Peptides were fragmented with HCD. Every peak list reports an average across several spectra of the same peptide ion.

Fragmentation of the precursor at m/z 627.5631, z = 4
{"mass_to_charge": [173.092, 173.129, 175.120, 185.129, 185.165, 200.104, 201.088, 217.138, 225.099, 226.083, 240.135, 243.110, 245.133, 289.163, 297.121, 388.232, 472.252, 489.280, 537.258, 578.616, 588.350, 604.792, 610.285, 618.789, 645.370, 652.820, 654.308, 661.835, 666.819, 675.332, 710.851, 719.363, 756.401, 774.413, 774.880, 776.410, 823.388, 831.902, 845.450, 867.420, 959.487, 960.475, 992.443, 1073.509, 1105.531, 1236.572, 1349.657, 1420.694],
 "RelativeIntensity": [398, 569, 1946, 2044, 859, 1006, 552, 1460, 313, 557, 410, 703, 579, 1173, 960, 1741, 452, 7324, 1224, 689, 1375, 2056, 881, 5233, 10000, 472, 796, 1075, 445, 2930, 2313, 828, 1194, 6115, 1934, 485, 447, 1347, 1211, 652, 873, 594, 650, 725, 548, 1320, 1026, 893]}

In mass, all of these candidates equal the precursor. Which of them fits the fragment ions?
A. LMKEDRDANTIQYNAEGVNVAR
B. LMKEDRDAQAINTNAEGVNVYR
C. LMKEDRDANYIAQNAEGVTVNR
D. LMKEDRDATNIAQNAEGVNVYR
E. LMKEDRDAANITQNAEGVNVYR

The answer is LMKEDRDANYIAQNAEGVTVNR, option C. Matched b and y ion counts: 6 for A, 10 for B, 21 for C, 4 for D and 4 for E.

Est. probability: 99%
What each peak is: 173.092 internal AE-CO | 175.120 y1 | 185.129 internal IA | 200.104 internal AQ | 201.088 internal AE | 217.138 a2 | 243.110 internal QN | 245.133 b2 | 289.163 y2 | 388.232 y3 | 472.252 y4-NH3 | 489.280 y4 | 537.258 b9++ | 578.616 b15+++ | 588.350 y5 | 618.789 b10++ | 645.370 y6 | 666.819 b11-NH3++ | 675.332 b11++ | 710.851 b12++ | 756.401 y7-H2O | 774.413 y7 | 774.880 b13++ | 823.388 b14-NH3++ | 831.902 b14++ | 845.450 y8 | 867.420 b15++ | 1073.509 b9 | 1236.572 b10 | 1349.657 b11 | 1420.694 b12